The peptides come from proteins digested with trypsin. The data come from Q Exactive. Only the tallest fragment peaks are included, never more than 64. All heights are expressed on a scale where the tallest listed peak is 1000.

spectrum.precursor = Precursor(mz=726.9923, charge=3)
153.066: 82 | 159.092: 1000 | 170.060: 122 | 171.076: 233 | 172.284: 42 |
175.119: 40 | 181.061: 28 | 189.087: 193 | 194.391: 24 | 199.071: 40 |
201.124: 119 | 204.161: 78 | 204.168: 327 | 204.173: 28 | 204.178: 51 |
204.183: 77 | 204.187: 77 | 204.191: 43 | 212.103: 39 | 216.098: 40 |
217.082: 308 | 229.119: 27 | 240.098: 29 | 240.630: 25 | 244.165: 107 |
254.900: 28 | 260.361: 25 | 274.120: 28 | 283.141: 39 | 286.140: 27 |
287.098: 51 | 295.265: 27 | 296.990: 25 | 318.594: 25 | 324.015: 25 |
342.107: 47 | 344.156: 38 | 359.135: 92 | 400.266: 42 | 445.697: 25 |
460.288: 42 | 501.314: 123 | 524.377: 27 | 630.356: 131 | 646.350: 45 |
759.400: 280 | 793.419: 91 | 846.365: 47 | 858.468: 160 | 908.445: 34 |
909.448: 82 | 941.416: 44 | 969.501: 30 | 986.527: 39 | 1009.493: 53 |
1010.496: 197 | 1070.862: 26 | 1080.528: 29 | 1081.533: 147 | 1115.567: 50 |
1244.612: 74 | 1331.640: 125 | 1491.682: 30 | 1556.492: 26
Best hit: TDWGDLC(cam)SEEQVEETRPK
Confidence: 0.99
Chemical formula: C90H139N25O36S; Calculated mass: 2177.9535 Da; Precursor error: +0.7 ppm; Cleavages seen: 12 of 17; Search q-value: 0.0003; Peptide ends: one end was not made by the enzyme; Order not fixed by the main ion series: T1-D2, W3-L6, P17-K18
Peak annotations: [(159.092, "imm(W)"), (189.087, "a2"), (199.071, "b2-H2O"), (201.124, "DL-CO internal"), (217.082, "b2"), (229.119, "DL internal"), (244.165, "y2"), (274.120, "LC(cam) internal"), (286.140, "GDL internal"), (359.135, "DWG internal"), (400.266, "y3"), (501.314, "y4"), (630.356, "y5"), (759.400, "y6"), (858.468, "y7"), (969.501, "y8-NH3"), (986.527, "y8"), (1115.567, "y9"), (1244.612, "y10"), (1331.640, "y11"), (1491.682, "y12")]